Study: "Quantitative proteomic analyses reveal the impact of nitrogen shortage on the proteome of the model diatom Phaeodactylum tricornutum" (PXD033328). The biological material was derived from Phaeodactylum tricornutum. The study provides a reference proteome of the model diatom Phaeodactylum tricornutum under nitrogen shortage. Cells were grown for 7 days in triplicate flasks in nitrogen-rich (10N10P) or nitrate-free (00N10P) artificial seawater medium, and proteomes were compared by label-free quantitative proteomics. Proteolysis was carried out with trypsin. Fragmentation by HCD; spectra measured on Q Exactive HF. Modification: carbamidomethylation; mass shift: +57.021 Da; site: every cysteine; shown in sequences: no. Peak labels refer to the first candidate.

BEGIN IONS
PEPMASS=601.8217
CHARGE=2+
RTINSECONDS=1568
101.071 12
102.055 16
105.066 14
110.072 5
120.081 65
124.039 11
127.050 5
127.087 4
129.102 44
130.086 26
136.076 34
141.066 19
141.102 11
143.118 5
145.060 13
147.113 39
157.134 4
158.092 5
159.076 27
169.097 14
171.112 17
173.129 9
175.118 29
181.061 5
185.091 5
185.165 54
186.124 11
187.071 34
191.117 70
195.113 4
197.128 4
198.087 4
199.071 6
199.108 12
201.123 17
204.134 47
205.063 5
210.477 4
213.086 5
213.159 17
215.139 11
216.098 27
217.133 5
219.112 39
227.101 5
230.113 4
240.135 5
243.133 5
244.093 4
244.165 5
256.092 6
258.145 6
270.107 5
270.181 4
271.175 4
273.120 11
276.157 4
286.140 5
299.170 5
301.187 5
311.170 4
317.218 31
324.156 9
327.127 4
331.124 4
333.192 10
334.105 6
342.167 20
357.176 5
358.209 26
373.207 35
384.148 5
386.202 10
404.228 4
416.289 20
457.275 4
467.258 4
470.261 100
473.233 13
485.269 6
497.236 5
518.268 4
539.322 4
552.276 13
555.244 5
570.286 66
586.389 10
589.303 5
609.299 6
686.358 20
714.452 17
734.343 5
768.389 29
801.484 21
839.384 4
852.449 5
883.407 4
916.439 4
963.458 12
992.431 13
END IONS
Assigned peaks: 147.113 y1 +K, 204.134 y2 +G, 317.218 y3 +L, 416.289 y4 +V, 586.389 y6 +GI, 714.452 y8 +GA, 801.484 y9 +S, 187.071 b2 +GE, 129.102 y1-H2O, 130.086 y1-NH3, 186.124 y2-H2O, 256.092 b3-H2O, 384.148 b4-H2O, 159.076 a2, 101.071 immonium Q, 102.055 immonium E
Candidate peptides: {"GESQSGAGIVLGK": "firm"}
Modifications: none
Monoisotopic mass: 1201.6303 Da
Explained intensity: 25%
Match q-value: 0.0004
Protein: 2-isopropylmalate synthase (PTTT1_LOCUS46617, A0A8J9SG73)
Position in protein: 426-438
Measured neutral mass: 1201.629 Da
Stretches of unproven order: G1-E2, S3-Q4, G6-A7, G8-I9